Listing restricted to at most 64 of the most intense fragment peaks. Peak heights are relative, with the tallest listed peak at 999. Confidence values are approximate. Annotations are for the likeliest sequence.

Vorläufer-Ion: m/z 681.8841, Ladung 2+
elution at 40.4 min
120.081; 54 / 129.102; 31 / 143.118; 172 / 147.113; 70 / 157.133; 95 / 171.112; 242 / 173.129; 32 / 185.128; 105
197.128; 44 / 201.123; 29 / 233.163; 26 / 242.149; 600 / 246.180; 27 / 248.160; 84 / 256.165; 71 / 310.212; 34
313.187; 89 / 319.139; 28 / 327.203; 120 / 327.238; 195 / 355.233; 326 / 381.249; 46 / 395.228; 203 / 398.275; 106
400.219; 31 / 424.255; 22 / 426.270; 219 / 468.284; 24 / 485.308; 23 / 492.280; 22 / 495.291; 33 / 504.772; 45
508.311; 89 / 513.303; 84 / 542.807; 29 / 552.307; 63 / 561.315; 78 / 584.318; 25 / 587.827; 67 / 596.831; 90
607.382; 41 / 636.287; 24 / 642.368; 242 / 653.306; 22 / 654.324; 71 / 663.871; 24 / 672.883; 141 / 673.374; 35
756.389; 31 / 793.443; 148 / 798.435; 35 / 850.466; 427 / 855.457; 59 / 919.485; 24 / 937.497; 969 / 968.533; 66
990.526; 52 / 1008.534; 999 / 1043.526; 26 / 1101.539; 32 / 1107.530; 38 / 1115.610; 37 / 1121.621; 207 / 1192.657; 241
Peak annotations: {"y1": 147.113, "y2": 248.160, "y3": 395.228, "y4": 508.311, "y5": 607.382, "y7": 793.443, "y8": 850.466, "y9": 937.497, "y10": 1008.534, "y10²⁺": 504.772, "y11": 1121.621, "y11²⁺": 561.315, "y12": 1192.657, "y12²⁺": 596.831, "b2": 171.112, "b3": 242.149, "b4": 355.233, "b5": 426.270, "b6": 513.303, "b9": 756.389, "b10": 855.457, "b11": 968.533, "b12": 1115.610, "y1-H2O": 129.102, "y9-H2O": 919.485, "y10-H2O": 990.526, "y12-H2O²⁺": 587.827, "b6-H2O": 495.291, "a2": 143.118, "a4": 327.238, "a5": 398.275, "a6": 485.308, "parent-H2O²⁺": 672.883, "parent-NH3²⁺": 673.374, "internal AL-CO": 157.133, "internal AL": 185.128, "internal ALA": 256.165, "Imm-F": 120.081}
Best match: AVALASGGEVIFTK [firm, 99%]
Modifications: none
Monoisotopic mass: 1361.7555 Da
Intensity explained: 85%
Bonds covered: 11 of 13
Observed mass: 1361.754 Da

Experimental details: Sample details: run type: standard. MS2 fragmentation method: HCD. The peptides are synthetic standards.